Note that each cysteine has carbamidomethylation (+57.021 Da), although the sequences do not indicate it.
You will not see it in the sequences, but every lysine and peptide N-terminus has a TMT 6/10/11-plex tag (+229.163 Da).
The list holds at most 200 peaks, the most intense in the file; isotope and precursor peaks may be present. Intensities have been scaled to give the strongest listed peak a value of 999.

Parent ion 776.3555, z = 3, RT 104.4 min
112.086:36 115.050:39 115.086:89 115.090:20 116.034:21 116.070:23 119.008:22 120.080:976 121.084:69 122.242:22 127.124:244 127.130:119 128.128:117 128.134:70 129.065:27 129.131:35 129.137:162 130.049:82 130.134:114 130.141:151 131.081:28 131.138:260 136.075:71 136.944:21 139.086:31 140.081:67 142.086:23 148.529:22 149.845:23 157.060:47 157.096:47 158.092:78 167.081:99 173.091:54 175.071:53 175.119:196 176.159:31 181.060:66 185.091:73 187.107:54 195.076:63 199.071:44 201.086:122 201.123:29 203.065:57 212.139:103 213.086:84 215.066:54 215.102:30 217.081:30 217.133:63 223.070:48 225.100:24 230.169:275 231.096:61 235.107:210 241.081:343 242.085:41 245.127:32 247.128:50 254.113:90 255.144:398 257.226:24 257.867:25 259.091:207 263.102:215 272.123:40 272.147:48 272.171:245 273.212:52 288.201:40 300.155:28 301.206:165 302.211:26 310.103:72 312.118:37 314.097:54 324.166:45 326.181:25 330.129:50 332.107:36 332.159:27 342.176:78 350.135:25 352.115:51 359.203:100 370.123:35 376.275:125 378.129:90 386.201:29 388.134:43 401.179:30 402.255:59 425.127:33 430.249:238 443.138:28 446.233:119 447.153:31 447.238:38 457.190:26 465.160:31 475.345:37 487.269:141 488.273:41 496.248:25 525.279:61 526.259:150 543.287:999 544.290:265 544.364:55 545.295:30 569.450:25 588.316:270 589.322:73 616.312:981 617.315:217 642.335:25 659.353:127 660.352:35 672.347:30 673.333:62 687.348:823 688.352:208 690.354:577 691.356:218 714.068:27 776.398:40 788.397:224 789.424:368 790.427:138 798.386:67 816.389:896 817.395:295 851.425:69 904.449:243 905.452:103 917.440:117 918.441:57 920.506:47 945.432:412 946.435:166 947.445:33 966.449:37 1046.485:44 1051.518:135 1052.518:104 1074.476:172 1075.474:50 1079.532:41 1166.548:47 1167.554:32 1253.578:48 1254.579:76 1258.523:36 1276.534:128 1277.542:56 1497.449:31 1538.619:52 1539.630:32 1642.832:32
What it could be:
  AEGEAEEESDFDVFPSSPR: very strong
Mods: only the fixed ones
Chemical formula: C97[13C]4H148N23[15N]O39
Calculated mass: 2326.0440 Da
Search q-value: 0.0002
Organism: Homo sapiens
Order not shown by the fragments: none
Assignments:
y1: 175.119
y2: 272.171
y3: 359.203
y4: 446.233
y5: 543.287
y5^2: 272.147
y6: 690.354
y7: 789.424
y8: 904.449
y9: 1051.518
y9^2: 526.259
y10: 1166.548
y11: 1253.578
b1: 301.206
b2: 430.249
b3: 487.269
b4: 616.312
b5: 687.348
b6: 816.389
b7: 945.432
b8: 1074.476
b10: 1276.534
b12: 1538.619
y1-NH3: 158.092
y2-NH3: 255.144
y3-NH3: 342.176
y5-H2O: 525.279
y6-H2O: 672.347
y6-NH3: 673.333
b6-H2O: 798.386
b10-H2O: 1258.523
a1: 273.212
a2: 402.255
a4: 588.316
a5: 659.353
a6: 788.397
a7: 917.440
a8: 1046.485
internal-SS-H2O: 157.060
internal-PS-CO: 157.096
internal-PS-H2O: 167.081
internal-EA-CO: 173.091
internal-SS: 175.071
internal-PS: 185.091
internal-DV-CO: 187.107
internal-ES-H2O: 199.071
internal-EA: 201.086
internal-SD: 203.065
internal-DV: 215.102
internal-ES: 217.081
internal-FP-CO: 217.133
internal-EE-CO: 231.096
internal-DF-CO: 235.107
internal-EE-H2O: 241.081
internal-FP: 245.127
internal-PSS-H2O: 254.113
internal-EE: 259.091
internal-DF: 263.102
internal-PSS: 272.123
internal-EAE-H2O: 312.118
internal-ESD-H2O: 314.097
internal-EAE: 330.129
internal-ESD: 332.107
internal-FPS: 332.159
internal-SDF: 350.135
internal-EEE-H2O: 370.123
internal-DFD: 378.129
internal-EEE: 388.134
internal-SDFD: 465.160
immonium R-NH3: 112.086
immonium F: 120.080
tag ion: 230.169
reporter ion: 127.124
reporter ion: 127.130
reporter ion: 128.128
reporter ion: 128.134
reporter ion: 129.131
reporter ion: 129.137
reporter ion: 130.134
reporter ion: 130.141
reporter ion: 131.138
immonium F M+1: 121.084
internal-EE-H2O M+1: 242.085
b1 M+1: 302.211
y4 M+1: 447.238
b3 M+1: 488.273
y5 M+1: 544.290
y5 M+2: 545.295
a4 M+1: 589.322
b4 M+1: 617.315
a5 M+1: 660.352
b5 M+1: 688.352
y6 M+1: 691.356
y7 M+1: 790.427
b6 M+1: 817.395
y8 M+1: 905.452
a7 M+1: 918.441
b7 M+1: 946.435
b7 M+2: 947.445
y9 M+1: 1052.518
b8 M+1: 1075.474
y10 M+1: 1167.554
b10 M+1: 1277.542
b12 M+1: 1539.630

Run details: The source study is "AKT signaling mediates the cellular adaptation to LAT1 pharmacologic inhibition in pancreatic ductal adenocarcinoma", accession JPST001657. Organism(s): Homo sapiens. The sample: strain: MIA PaCa-2; material: cells. Proteins were digested with trypsin. Which instrument? Q Exactive.